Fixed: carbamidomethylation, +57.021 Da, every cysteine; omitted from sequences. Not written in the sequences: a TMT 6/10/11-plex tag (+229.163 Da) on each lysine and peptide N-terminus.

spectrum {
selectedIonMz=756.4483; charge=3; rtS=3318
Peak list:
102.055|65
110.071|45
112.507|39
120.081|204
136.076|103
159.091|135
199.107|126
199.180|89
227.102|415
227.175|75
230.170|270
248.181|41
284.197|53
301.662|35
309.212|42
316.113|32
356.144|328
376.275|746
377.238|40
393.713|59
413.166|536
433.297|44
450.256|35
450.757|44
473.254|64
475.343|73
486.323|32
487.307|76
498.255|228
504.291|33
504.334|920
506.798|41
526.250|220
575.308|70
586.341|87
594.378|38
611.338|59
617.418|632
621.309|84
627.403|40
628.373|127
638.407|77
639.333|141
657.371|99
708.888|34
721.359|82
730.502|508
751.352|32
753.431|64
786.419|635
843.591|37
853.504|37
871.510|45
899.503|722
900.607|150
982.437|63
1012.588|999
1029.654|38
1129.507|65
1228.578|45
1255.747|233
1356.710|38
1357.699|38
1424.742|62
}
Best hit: QDLAEIIPEEGILIQK
Confidence: confident
Modifications: only the fixed ones | Chemical formula: C97[13C]8H177N21[15N]2O31 | Monoisotopic mass: 2266.3190 Da | Intensity explained: 81% | Bonds covered: 13 of 15 | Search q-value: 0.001 | Species: Oceanidesulfovibrio marinus | Termini: one end was not made by the enzyme | Order not shown by the fragments: Q1-D2, P8-E9
Annotated peaks: [(1012.588, "b_7"), (504.334, "y_2"), (376.275, "y_1"), (899.503, "b_6"), (786.419, "b_5"), (617.418, "y_3"), (413.166, "int PEEG"), (730.502, "y_4"), (227.102, "int PE"), (356.144, "int PEE"), (230.170, "intact tag"), (1255.747, "y_9"), (526.250, "int PEEGI"), (900.607, "y_6"), (639.333, "int PEEGIL"), (628.373, "y_9^2"), (199.107, "int PE-CO"), (657.371, "b_4"), (199.180, "int II-CO"), (586.341, "b_3"), (487.307, "y_2-NH3"), (227.175, "int II"), (102.055, "E immonium"), (473.254, "b_2"), (1424.742, "b_11"), (284.197, "int GIL"), (871.510, "a_6"), (309.212, "y_3^2"), (1029.654, "y_7"), (843.591, "y_5"), (486.323, "y_2-H2O"), (316.113, "int EEG")]

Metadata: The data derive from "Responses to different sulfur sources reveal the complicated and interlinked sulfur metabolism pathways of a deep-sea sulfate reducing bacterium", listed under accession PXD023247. Source species: Oceanidesulfovibrio marinus. The peptides result from digestion with trypsin. Instrument: Q Exactive Plus; fragmentation: HCD.